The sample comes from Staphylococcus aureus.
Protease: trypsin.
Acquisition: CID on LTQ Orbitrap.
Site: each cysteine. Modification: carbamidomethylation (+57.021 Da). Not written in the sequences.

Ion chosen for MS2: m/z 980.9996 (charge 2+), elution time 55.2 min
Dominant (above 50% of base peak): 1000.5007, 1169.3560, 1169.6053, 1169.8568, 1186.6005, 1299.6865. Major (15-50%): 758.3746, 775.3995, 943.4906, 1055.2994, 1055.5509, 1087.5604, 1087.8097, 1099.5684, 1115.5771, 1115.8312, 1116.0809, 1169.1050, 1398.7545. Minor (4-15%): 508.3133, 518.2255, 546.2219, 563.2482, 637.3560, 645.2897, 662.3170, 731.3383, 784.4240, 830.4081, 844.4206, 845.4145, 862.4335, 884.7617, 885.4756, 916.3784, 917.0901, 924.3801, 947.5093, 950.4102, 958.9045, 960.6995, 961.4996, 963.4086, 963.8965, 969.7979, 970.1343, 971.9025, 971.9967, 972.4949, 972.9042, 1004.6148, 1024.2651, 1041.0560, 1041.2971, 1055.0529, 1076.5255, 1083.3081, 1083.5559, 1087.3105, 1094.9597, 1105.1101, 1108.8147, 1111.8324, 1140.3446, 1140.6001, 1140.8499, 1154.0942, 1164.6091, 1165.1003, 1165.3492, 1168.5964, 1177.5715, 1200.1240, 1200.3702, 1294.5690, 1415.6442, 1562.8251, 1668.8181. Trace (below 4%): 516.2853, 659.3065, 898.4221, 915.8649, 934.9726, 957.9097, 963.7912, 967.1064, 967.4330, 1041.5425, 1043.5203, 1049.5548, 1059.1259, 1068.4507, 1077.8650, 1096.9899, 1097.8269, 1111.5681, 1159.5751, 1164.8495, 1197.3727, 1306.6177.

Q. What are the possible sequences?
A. {"VADNYVLSVDTFETLFK": 0.99}

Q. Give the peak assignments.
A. y4 508.3133; b5-NH3 546.2219; b5 563.2482; y5 637.3560; b6-NH3 645.2897; b6 662.3170; b7-NH3 758.3746; b7 775.3995; y6 784.4240; b8-H2O 844.4206; b8 862.4335; y7 885.4756; b9-H2O 943.4906; b9 961.4996; p-H2O++ 971.9967; p-NH3++ 972.4949; y8 1000.5007; b10 1076.5255; y9 1099.5684; b11-H2O 1159.5751; y10-H2O 1168.5964; b11 1177.5715; y10 1186.6005; y11 1299.6865; y12 1398.7545

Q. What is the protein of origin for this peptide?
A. N-acetyltransferase (TMSFP482_21290, A0A5S9EUH2), residues 80 to 96 (not unique: other genes encoding it, 5).